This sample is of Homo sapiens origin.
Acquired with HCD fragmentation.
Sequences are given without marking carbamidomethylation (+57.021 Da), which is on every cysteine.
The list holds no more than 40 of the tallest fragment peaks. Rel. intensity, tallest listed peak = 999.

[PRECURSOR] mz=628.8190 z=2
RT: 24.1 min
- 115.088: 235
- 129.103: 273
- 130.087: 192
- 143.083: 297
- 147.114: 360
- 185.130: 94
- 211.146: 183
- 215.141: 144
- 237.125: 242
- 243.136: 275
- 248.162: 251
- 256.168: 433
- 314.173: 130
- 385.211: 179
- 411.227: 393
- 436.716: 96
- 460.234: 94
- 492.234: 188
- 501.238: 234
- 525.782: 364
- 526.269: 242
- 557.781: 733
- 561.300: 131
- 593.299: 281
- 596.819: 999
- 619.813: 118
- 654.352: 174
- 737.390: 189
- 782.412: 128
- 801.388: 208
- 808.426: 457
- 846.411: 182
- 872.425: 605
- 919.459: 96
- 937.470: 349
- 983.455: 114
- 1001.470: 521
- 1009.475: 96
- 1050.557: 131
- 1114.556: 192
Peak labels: y1 (147.114); y2 (248.162); y3 (411.227); y5 (654.352); y6 (801.388); y7 (872.425); y7++ (436.716); y8 (1001.470); y8++ (501.238); y9 (1114.556); y9++ (557.781); y10++ (593.299); b2 (143.083); b3 (256.168); b4 (385.211); b8 (846.411); b9 (1009.475); y1-H2O (129.103); y1-NH3 (130.087); y6-CH4SO (737.390); y7-CH4SO (808.426); y8-CH4SO (937.470); y8-H2O (983.455); y8-H2O++ (492.234); y9-CH4SO (1050.557); y9-CH4SO++ (525.782); y10-CH4SO++ (561.300); b8-CH4SO (782.412); a2 (115.088); parent-CH4SO++ (596.819); parent-H2O++ (619.813); int. AL (185.130); int. LE-CO (215.141); int. LE (243.136); int. ALE (314.173)
Proposed sequence: AALEAM[Oxidation]KDYTK [99%]
Modified residues: oxidation on M6 | Theoretical neutral mass: 1255.6118 Da | Precursor mass error: +9.2 ppm | Bond coverage: 9 of 10 | From protein: Stress-induced-phosphoprotein 1 (STIP1, P31948) | Protein's organism: Homo sapiens | Observed mass: 1255.623 Da